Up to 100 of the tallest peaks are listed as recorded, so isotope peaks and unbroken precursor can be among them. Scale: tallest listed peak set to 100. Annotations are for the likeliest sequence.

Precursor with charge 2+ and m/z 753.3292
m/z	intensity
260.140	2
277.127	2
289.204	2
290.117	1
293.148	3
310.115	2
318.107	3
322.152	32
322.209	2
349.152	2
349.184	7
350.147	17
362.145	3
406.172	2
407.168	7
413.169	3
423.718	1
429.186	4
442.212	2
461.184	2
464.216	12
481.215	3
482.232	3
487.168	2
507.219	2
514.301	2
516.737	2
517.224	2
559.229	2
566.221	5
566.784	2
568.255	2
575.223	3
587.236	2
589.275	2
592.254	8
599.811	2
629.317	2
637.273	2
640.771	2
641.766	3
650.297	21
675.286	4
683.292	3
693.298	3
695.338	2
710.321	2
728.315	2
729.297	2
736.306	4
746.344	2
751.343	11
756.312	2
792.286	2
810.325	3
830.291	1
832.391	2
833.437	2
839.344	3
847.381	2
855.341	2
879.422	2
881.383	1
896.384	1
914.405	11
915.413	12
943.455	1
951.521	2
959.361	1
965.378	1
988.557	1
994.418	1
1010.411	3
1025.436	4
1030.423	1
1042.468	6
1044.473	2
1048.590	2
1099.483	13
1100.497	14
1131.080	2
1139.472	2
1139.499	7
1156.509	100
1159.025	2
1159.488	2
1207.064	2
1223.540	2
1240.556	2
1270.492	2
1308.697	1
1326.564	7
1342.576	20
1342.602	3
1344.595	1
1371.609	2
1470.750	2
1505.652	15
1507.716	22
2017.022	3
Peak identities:
y3 +MAK: 349.184
y4 +D: 464.216
y5 +W: 650.297
y6 +T: 751.343
y7 +Y: 914.405
y8 +Q: 1042.468
y9 +G: 1099.483
y10 +G: 1156.509
y11 +W: 1342.576
b2 +YW: 350.147
b3 +G: 407.168
b5 +GQ: 592.254
y7-H2O: 896.384
y8-NH3: 1025.436
b5-NH3: 575.223
b7-NH3: 839.344
b9-H2O: 1139.472
b10-H2O: 1270.492
a2: 322.152
prec: 1505.652
internal GQY: 349.152
internal GGQY: 406.172
internal WGGQ: 429.186
internal YTWD: 566.221
y7 13C: 915.413
Match: YWGGQYTWDMAK
Assignment confidence: 99%
Mods: none
Monoisotopic mass: 1504.6445 Da
Precursor error: -0.5 ppm
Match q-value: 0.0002
Protein: Fibrinogen beta chain (FGB, P02675)
Specificity: one end was not made by the enzyme

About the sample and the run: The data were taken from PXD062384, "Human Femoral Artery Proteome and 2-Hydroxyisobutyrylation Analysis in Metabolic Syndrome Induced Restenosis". Source species: Homo sapiens. Cleaved with trypsin. Instrument for these spectra: timsTOF Pro. Multiply charged fragments may be listed at their singly charged m/z, since the data were charge-deconvoluted.